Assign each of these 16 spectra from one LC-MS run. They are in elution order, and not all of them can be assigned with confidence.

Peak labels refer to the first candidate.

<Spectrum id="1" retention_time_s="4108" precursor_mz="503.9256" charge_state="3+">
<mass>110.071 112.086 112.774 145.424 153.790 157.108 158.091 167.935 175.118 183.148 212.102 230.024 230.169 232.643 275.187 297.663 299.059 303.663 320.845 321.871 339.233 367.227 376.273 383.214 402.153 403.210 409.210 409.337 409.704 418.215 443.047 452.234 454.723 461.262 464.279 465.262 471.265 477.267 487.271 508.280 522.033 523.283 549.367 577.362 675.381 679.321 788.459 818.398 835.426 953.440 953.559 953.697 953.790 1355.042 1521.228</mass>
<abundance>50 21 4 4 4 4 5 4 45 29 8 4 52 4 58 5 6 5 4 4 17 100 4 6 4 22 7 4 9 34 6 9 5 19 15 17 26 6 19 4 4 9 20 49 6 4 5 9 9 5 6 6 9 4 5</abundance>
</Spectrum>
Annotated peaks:
m/z 110.071: imm. H
m/z 112.086: imm. R-NH3
m/z 157.108: y1-H2O
m/z 158.091: y1-NH3
m/z 175.118: y1
m/z 212.102: internal PN
m/z 230.169: tag ion
m/z 232.643: b2^2
m/z 339.233: a1
m/z 367.227: b1
m/z 418.215: y7-H3PO4^2
m/z 464.279: b2
m/z 471.265: precursor-H3PO4^3
m/z 487.271: y4-H3PO4
m/z 523.283: y9-H3PO4^2
m/z 549.367: a3
m/z 577.362: b3
m/z 788.459: b5
m/z 835.426: y7-H3PO4
Putative peptide: [TMT6plex]-HPIPNHS[Phospho]SRR
Confidence in the match: tentative
Alternative assignments: [TMT6plex]-HPIPNHSS[Phospho]RR (tentative)
The doubt is over which residue is modified.

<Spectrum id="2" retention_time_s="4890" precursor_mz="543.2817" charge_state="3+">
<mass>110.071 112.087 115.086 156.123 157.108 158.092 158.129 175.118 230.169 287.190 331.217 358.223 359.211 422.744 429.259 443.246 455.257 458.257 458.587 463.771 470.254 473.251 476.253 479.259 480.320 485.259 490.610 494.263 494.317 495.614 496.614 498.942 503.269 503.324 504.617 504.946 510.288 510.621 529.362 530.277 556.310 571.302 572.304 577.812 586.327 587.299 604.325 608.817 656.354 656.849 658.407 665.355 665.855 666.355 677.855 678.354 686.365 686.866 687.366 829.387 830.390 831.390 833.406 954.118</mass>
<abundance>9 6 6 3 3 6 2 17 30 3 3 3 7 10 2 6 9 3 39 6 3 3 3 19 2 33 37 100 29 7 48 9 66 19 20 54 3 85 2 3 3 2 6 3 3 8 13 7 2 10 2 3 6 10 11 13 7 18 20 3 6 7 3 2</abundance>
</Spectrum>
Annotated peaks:
m/z 112.087: imm. R-NH3
m/z 157.108: y1-H2O
m/z 158.092: y1-NH3
m/z 175.118: y1
m/z 230.169: tag ion
m/z 331.217: a1
m/z 359.211: b1
m/z 429.259: y5-NH3^2
m/z 473.251: b2
m/z 510.621: precursor-H3PO4^3
m/z 530.277: b3
m/z 586.327: y9-H3PO4^2
m/z 587.299: b4
Putative peptide: [TMT6plex]-ENGGS[Phospho]REGK[TMT6plex]R
Confidence in the match: tentative

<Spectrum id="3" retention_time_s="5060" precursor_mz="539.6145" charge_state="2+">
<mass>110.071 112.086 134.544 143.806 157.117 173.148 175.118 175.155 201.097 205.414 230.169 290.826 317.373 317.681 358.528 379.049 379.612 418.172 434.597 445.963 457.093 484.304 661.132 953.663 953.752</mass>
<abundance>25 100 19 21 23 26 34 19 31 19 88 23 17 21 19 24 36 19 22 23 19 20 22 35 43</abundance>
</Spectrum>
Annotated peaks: no assignments
Putative peptide: unidentified

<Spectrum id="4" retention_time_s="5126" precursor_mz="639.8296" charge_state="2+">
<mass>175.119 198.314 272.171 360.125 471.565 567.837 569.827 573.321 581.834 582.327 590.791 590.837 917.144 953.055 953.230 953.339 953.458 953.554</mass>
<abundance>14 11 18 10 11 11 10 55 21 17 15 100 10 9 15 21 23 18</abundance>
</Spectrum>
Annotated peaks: no assignments
Putative peptide: no peptide assigned

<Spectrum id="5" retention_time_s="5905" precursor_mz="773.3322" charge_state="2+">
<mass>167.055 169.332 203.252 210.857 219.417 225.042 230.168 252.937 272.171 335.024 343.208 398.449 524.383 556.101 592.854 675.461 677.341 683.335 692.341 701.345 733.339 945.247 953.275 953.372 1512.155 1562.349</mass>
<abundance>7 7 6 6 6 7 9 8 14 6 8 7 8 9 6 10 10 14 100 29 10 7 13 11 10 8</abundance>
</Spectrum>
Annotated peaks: no assignments
Putative peptide: unidentified

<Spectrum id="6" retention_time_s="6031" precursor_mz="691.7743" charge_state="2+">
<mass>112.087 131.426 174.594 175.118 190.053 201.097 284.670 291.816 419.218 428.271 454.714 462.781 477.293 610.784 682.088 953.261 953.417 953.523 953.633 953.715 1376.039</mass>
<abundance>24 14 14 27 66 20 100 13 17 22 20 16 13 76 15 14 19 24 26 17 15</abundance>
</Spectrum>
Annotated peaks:
m/z 112.087: imm. R-NH3
m/z 175.118: y1
m/z 190.053: b1
m/z 284.670: y5-H3PO4^2
m/z 419.218: y8-H3PO4^2
m/z 428.271: y3
Putative peptide: [Acetyl]-M[Oxidation]EEGPDGT[Phospho]PRR
Confidence in the match: fairly confident
Theoretical neutral mass: 1381.5333 Da; Bonds covered: 3 of 10

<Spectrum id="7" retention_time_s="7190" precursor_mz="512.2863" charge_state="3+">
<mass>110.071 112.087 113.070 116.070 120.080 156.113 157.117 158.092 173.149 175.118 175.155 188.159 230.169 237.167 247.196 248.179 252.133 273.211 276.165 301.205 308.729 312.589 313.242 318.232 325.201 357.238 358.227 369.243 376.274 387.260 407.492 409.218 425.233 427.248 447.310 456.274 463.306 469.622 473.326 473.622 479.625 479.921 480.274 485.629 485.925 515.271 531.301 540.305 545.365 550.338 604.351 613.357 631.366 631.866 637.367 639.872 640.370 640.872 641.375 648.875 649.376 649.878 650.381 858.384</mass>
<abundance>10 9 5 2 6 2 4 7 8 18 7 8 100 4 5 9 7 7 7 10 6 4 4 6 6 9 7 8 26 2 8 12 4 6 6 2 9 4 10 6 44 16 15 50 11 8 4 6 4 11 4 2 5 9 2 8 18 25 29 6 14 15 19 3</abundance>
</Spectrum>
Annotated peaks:
m/z 230.169: tag ion
m/z 357.238: b3-H3PO4^2
m/z 376.274: y1
m/z 463.306: y2
m/z 479.625: precursor-H3PO4^3
m/z 531.301: b7-H3PO4^2
m/z 550.338: y3
m/z 637.367: y4
Putative peptide: [TMT6plex]-GK[TMT6plex]S[Phospho]SSSSK[TMT6plex]
Confidence in the match: leaning
Alternative assignments: [TMT6plex]-GK[TMT6plex]SS[Phospho]SSSK[TMT6plex] (doubtful)
The doubt is over which residue is modified.

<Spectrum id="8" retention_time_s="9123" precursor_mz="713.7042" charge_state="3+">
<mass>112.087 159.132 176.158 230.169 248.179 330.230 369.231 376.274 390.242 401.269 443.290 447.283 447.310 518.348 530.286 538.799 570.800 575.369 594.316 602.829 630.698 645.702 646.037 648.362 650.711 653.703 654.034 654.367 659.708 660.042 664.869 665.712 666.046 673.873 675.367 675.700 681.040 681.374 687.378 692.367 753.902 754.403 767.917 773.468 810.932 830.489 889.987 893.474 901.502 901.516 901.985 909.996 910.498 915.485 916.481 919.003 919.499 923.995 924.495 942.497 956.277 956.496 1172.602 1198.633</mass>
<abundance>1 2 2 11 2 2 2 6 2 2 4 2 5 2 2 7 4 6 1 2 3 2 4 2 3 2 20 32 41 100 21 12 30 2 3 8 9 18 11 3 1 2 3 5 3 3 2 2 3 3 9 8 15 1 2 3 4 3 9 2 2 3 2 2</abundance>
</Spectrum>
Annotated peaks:
m/z 112.087: imm. R-NH3
m/z 230.169: tag ion
m/z 376.274: y1
m/z 443.290: b2
m/z 447.310: y2
m/z 518.348: y3
m/z 570.800: b8-H3PO4^2
m/z 575.369: y4
m/z 681.040: precursor-H3PO4^3
m/z 681.374: precursor-H3PO4^3+i
m/z 687.378: b4
m/z 692.367: precursor-CH4SO^3
m/z 773.468: y6
m/z 830.489: y7
m/z 1198.633: y11-H3PO4
Putative peptide: [TMT6plex]-GRPM[Oxidation]RPMS[Phospho]AGPTGAAK[TMT6plex]
Confidence in the match: fairly confident
Theoretical neutral mass: 2138.0896 Da; Bonds covered: 8 of 15

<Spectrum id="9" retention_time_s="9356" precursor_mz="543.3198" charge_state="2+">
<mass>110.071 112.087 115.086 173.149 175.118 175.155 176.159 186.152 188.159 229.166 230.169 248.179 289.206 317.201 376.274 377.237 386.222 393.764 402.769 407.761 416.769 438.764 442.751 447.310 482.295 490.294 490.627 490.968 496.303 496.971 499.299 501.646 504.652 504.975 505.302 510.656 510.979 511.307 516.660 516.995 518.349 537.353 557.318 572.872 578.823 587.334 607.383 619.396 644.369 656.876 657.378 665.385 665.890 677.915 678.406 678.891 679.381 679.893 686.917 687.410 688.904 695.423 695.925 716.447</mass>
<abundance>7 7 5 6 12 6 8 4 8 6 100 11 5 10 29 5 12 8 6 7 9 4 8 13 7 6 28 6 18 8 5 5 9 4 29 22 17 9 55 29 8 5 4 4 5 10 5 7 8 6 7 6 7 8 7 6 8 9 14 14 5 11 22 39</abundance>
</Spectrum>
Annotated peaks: no assignments
Putative peptide: unknown

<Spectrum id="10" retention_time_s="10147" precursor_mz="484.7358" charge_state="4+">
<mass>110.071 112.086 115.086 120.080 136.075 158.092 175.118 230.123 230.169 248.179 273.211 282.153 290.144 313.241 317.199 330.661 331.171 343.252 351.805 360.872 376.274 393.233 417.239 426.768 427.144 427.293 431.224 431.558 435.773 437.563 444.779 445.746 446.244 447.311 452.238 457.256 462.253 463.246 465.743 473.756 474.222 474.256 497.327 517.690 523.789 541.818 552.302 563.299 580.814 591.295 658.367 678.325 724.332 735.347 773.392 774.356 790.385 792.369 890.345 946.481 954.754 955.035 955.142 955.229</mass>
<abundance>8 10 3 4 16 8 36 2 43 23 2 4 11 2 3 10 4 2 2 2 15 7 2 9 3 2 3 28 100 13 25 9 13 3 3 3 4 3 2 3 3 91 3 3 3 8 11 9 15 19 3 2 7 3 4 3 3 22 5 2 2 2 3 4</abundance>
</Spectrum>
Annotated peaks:
m/z 112.086: imm. R-NH3
m/z 136.075: imm. Y
m/z 158.092: y1-NH3
m/z 175.118: y1
m/z 230.169: tag ion
m/z 290.144: y2
m/z 393.233: b1
m/z 417.239: y5^2
m/z 445.746: y6^2
m/z 462.253: b2-H3PO4
m/z 465.743: y7-NH3^2
m/z 474.256: y7^2
m/z 523.789: y8^2
m/z 552.302: y9^2
m/z 580.814: y10^2
m/z 591.295: b3-H3PO4
m/z 678.325: b4-H3PO4
m/z 735.347: b5-H3PO4
m/z 792.369: b6-H3PO4
m/z 890.345: b6
Putative peptide: [TMT6plex]-YS[Phospho]ESGGVGGGK[TMT6plex]EDR
Confidence in the match: fairly confident
Theoretical neutral mass: 1934.9141 Da; Bonds covered: 9 of 13

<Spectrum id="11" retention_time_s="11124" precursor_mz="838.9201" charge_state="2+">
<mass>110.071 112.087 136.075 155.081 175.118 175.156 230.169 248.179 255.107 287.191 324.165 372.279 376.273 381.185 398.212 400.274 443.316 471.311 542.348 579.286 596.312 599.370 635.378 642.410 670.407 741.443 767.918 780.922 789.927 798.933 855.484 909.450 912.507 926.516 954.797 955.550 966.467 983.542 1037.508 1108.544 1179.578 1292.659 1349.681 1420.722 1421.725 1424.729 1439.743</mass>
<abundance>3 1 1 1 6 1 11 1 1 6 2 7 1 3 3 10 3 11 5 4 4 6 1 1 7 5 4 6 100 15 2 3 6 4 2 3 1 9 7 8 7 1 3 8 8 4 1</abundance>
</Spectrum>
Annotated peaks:
m/z 112.087: imm. R-NH3
m/z 155.081: internal GP
m/z 175.118: y1
m/z 230.169: tag ion
m/z 287.191: b1
m/z 372.279: a2
m/z 398.212: y4-H3PO4
m/z 400.274: b2
m/z 443.316: a3
m/z 471.311: b3
m/z 542.348: b4
m/z 596.312: y6-H3PO4
m/z 599.370: b5
m/z 642.410: a6
m/z 670.407: b6
m/z 741.443: b7
m/z 789.927: precursor-H3PO4^2
m/z 855.484: b9
m/z 909.450: y11-H3PO4
m/z 912.507: b10
m/z 955.550: a11
m/z 983.542: b11
m/z 1037.508: y13-H3PO4
m/z 1108.544: y14-H3PO4
m/z 1179.578: y15-H3PO4
m/z 1292.659: y16-H3PO4
Putative peptide: [TMT6plex]-GLAAGAAGGGAPTGPS[Phospho]R
Confidence in the match: fairly confident
Alternative assignments: [TMT6plex]-GLAAGAAGGGAPT[Phospho]GPSR (doubtful)
The doubt is over which residue is modified.
Theoretical neutral mass: 1675.8246 Da; Bonds covered: 11 of 16

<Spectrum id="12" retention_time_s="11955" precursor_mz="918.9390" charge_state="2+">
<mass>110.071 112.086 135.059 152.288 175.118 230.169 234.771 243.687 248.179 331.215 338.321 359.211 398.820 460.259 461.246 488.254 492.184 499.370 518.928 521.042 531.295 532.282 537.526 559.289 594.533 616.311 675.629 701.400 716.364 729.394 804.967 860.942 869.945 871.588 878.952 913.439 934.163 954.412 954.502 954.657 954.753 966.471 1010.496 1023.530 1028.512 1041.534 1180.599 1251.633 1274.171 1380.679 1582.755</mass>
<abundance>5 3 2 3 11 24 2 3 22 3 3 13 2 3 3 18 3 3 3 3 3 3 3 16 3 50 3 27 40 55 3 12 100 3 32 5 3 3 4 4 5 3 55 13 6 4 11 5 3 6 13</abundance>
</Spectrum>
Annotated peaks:
m/z 112.086: imm. R-NH3
m/z 175.118: y1
m/z 230.169: tag ion
m/z 331.215: a1
m/z 359.211: b1
m/z 460.259: a2
m/z 461.246: y4
m/z 488.254: b2
m/z 531.295: a3
m/z 532.282: y5
m/z 559.289: b3
m/z 616.311: b4
m/z 701.400: a5
m/z 716.364: y7
m/z 729.394: b5
m/z 869.945: precursor-H3PO4^2
m/z 913.439: y10-H3PO4
m/z 954.502: b8
m/z 1010.496: y11-H3PO4
m/z 1023.530: b9-H3PO4
m/z 1180.599: y13-H3PO4
m/z 1251.633: y14-H3PO4
m/z 1380.679: y15-H3PO4
Putative peptide: [TMT6plex]-EEAGLPGAS[Phospho]PSATNAR
Confidence in the match: fairly confident
Theoretical neutral mass: 1835.8618 Da; Bonds covered: 10 of 15

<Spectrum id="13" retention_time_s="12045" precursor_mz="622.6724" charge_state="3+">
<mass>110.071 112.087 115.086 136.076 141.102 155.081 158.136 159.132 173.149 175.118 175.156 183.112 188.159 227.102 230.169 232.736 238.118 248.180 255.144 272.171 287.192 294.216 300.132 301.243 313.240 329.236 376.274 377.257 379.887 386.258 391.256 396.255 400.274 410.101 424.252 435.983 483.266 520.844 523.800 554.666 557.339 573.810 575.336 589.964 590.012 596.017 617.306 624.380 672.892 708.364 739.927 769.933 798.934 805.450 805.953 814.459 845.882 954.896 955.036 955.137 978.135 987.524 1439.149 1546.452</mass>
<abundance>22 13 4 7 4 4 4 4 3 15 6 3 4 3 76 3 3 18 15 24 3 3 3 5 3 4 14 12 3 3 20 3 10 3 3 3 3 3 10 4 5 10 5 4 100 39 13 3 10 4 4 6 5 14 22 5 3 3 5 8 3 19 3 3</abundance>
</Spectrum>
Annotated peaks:
m/z 110.071: imm. H
m/z 112.087: imm. R-NH3
m/z 175.118: y1
m/z 230.169: tag ion
m/z 255.144: y2-NH3
m/z 272.171: y2
m/z 287.192: b1
m/z 391.256: b3^2
m/z 396.255: a2
m/z 424.252: b2
m/z 590.012: precursor-H3PO4^3
m/z 672.892: y10-H3PO4^2
m/z 708.364: y6
m/z 987.524: y9-H3PO4
Putative peptide: [TMT6plex]-GHK[TMT6plex]PLS[Phospho]FTTSPR
Confidence in the match: tentative
Alternative assignments: [TMT6plex]-GHK[TMT6plex]PLSFTTS[Phospho]PR (doubtful)
The doubt is over which residue is modified.

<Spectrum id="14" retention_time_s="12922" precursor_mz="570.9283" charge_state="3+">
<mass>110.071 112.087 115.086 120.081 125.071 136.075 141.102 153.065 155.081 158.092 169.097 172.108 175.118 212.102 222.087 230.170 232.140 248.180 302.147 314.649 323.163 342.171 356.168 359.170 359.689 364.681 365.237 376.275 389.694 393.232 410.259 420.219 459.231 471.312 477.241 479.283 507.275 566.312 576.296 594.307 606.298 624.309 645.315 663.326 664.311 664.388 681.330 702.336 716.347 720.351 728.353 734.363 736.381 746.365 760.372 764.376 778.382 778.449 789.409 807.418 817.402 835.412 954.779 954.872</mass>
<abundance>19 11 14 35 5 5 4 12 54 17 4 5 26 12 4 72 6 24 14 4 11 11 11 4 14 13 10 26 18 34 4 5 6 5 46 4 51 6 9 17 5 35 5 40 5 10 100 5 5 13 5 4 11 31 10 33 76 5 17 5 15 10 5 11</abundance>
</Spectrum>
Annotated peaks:
m/z 112.087: imm. R-NH3
m/z 120.081: imm. F
m/z 136.075: imm. Y
m/z 141.102: internal AP-CO
m/z 155.081: internal PG
m/z 158.092: y1-NH3
m/z 169.097: internal AP
m/z 175.118: y1
m/z 230.170: tag ion
m/z 232.140: y2
m/z 302.147: y3-NH3
m/z 359.170: internal PGFG
m/z 365.237: a1
m/z 389.694: y8^2
m/z 393.232: b1
m/z 420.219: y4
m/z 459.231: y5-H2O
m/z 477.241: y5
m/z 479.283: a2
m/z 507.275: b2
m/z 566.312: a3
m/z 576.296: b3-H2O
m/z 594.307: b3
m/z 606.298: y6-H2O
m/z 624.309: y6
m/z 663.326: b4-H3PO4
m/z 681.330: y7
m/z 760.372: y8-H2O
m/z 764.376: b5-H3PO4
m/z 778.382: y8
m/z 835.412: b6-H3PO4
Putative peptide: [TMT6plex]-YNSS[Phospho]TAPGFGTSGR
Confidence in the match: fairly confident
Theoretical neutral mass: 1709.7613 Da; Bonds covered: 10 of 13

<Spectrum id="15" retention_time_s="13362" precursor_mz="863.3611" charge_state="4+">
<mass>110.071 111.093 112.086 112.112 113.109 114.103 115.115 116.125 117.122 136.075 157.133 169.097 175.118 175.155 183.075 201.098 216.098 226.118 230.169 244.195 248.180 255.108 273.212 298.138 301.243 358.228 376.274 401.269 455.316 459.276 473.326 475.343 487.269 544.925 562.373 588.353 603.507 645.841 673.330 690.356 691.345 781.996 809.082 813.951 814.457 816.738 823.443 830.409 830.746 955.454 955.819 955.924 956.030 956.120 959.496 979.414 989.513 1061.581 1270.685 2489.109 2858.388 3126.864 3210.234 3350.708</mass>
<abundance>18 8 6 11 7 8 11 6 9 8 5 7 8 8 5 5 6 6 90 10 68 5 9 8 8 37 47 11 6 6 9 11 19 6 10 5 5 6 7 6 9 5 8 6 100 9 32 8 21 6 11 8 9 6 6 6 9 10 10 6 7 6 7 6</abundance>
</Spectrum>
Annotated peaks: no assignments
Putative peptide: none found

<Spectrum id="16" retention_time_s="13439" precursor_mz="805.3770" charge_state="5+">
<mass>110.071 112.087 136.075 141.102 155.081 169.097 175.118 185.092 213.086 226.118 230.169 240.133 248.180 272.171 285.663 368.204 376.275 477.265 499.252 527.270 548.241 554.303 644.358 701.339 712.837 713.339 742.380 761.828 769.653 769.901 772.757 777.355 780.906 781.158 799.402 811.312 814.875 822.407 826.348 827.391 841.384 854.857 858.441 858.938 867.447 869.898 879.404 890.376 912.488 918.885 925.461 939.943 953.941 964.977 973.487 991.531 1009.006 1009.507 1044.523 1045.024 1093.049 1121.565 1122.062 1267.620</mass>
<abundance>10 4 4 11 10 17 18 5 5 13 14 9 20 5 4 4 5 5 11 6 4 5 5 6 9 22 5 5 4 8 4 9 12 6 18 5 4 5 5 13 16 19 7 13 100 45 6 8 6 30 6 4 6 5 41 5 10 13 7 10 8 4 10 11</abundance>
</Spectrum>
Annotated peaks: no assignments
Putative peptide: not identified

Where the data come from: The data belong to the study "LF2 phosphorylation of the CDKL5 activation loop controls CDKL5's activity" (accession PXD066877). The origin of the sample is Chlamydomonas reinhardtii. The study asks how the kinase CDKL5 (LF5) is activated by LF2 and how its loss changes cilia in Chlamydomonas. Purified flagella from wild type and lf5 mutant cells, along with CDKL5 mutant and rescued strains, were compared by TMT-labelled proteomics and phosphoproteomics. Each run holds a TMT mix of several strains. Recorded for this sample: method: TMT 6-plex, Q Exactive Plus. The sample was digested using trypsin. Precursor fragmentation: HCD.